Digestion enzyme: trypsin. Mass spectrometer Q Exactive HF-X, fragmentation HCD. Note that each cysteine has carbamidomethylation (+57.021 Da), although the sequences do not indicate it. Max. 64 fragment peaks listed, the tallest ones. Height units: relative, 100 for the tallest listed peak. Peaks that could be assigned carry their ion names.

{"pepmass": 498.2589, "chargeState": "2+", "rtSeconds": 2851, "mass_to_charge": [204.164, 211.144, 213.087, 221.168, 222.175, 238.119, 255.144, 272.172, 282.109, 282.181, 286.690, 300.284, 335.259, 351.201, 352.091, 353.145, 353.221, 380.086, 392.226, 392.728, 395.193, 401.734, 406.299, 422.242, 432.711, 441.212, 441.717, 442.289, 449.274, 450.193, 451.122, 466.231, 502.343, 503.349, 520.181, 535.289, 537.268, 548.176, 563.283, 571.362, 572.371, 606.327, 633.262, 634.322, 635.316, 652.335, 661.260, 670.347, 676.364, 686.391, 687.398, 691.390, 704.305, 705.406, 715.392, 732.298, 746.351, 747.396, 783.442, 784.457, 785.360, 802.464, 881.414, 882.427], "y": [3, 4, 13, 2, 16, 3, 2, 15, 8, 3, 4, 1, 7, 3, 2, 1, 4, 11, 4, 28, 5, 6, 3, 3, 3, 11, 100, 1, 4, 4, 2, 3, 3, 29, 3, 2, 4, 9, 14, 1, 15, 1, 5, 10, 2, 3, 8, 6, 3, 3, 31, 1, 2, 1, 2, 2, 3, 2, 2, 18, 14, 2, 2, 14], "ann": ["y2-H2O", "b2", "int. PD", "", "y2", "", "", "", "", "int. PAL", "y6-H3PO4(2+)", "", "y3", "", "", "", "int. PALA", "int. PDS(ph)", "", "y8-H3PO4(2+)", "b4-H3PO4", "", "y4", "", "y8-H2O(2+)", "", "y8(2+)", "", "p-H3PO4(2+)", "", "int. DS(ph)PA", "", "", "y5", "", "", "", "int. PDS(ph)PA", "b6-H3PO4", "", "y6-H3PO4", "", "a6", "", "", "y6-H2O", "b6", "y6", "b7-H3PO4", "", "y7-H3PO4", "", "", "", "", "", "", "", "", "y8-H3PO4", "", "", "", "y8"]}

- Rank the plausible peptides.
  LPDS(ph)PALAK(+4) (99%)

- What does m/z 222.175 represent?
  m/z 222.175 is identified as y2, representing the last 2 residues (AK), charge 1+.

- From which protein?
  Stromal interaction molecule 1 (STIM1, Q13586), residues 572 to 580.

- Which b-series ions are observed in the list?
  b2 and b6.

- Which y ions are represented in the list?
  y2, y3, y4, y5, y6 and y8.